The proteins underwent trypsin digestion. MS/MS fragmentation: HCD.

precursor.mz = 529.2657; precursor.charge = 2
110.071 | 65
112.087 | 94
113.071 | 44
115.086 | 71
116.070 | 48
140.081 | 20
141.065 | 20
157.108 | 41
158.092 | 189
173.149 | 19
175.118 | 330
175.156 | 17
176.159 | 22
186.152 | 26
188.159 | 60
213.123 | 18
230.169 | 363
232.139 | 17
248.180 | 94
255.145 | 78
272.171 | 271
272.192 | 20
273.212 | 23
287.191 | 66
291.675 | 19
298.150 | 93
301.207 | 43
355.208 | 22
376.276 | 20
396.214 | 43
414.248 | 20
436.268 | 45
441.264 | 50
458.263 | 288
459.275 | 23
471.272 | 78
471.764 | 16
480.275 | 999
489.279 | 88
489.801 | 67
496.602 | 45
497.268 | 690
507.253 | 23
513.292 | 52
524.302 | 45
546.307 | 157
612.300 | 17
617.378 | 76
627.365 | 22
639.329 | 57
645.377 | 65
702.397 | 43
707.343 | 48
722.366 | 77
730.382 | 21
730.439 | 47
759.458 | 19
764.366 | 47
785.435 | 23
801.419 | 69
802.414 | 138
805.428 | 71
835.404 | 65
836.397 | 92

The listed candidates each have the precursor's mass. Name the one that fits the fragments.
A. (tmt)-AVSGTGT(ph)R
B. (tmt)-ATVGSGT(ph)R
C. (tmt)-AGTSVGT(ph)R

Best fit: C
Matched ions (b and y): 4 for A, 4 for B and 6 for C.

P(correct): 98%
Marked peaks:
480.275	parent-H3PO4++
230.169	whole tag
175.118	y(1)
158.092	y(1)-NH3
546.307	b(4)
112.087	immonium R-NH3
617.378	a(5)
645.377	b(5)
441.264	b(3)-H2O
702.397	b(6)
301.207	b(1)
157.108	y(1)-H2O
459.275	b(3)
785.435	b(7)-H3PO4
273.212	a(1)
627.365	b(5)-H2O
414.248	y(4)-H3PO4